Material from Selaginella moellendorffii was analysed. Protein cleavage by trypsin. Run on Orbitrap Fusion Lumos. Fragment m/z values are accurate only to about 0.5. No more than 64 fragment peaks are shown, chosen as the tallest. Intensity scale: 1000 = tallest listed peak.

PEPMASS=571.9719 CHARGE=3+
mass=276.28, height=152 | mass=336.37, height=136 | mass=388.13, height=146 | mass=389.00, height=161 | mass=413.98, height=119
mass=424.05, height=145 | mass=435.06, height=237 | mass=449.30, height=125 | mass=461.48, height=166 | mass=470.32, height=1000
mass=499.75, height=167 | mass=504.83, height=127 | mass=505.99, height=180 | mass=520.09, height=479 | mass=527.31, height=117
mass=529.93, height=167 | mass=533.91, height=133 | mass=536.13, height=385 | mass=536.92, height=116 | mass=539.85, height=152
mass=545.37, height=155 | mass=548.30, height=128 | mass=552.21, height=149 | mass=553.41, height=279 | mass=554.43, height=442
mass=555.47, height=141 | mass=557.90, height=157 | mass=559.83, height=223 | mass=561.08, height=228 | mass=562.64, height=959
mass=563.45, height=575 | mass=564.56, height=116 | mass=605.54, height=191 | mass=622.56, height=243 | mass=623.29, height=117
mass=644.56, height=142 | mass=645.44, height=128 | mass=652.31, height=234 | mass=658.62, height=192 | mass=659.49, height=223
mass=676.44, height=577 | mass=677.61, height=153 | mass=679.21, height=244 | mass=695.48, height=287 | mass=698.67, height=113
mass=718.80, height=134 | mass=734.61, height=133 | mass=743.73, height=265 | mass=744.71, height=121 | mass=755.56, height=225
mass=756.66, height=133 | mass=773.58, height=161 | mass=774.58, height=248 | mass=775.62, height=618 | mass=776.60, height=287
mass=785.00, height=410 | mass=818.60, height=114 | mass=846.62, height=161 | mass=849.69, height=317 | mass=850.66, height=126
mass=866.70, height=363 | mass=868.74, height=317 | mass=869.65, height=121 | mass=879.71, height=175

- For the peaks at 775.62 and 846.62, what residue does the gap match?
  The spacing comes out at 71.00. That corresponds to alanine (A), residue mass 71.04.

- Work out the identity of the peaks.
  562.64	y6
676.44	y7 +N
775.62	y8 +V
846.62	y9 +A
424.05	y9 2+
529.93	y11 2+ +VI
755.56	b7
868.74	b8 +I
435.06	b8 2+
470.32	b9 2+ +A
520.09	b10 2+ +V
677.61	y7 M+1
756.66	b7 M+1
776.60	y8 M+1
869.65	b8 M+1

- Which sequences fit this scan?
  KDSPLDVIAVNDSGGVK
Match confidence: 99%

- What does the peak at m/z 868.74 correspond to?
  The ion observed at m/z 868.74 is b8. It represents the first 8 residues (KDSPLDVI), charge 1+.

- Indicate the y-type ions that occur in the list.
  y6, y7, y8, y9 and y11.

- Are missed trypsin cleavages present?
  1, located after K1.

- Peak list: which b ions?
  b7, b8, b9 and b10.